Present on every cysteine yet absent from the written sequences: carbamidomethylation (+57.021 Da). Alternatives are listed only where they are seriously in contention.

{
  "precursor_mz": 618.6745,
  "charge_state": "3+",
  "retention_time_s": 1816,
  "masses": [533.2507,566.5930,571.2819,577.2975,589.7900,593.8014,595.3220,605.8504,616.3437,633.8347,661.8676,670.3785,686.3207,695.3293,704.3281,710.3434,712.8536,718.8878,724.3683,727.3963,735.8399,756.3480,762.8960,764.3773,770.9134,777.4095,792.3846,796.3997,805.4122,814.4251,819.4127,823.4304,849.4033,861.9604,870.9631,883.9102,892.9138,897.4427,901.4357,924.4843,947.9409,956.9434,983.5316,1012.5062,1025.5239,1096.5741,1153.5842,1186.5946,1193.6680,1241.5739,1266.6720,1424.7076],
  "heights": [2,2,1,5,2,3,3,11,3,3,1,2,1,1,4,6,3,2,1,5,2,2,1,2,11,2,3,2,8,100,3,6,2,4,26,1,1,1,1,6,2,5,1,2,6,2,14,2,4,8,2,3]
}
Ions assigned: 814.4251 y14++, 870.9631 y15++, 770.9134 y13++, 605.8504 y10++, 805.4122 y14-H2O++, 727.3963 y12++, 861.9604 y15-H2O++, 1193.6680 y10-NH3, 616.3437 y5, 670.3785 y11++, 718.8878 y12-NH3++, 661.8676 y11-NH3++, 983.5316 y8-NH3
First choice: ILSSNEPILRDNDVLR (90%)
Matched intensity: 60%
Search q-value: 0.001
Apparently also in the isolation window: GELQCIGATTLDEYRK (3+), giving 595.3220 y4, 823.4304 y6, 924.4843 y7, 1025.5239 y8, 1096.5741 y9, 1153.5842 y10, 1266.6720 y11

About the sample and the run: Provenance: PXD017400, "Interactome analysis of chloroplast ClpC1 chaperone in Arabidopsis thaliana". organism=Arabidopsis thaliana. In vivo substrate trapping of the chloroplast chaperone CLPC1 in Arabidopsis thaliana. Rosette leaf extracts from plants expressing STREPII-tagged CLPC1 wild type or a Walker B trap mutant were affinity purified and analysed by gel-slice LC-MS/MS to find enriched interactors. The sample: material: rosette leaf, StrepTactin affinity eluate. Cleavage enzyme: trypsin. Recorded on Q Exactive.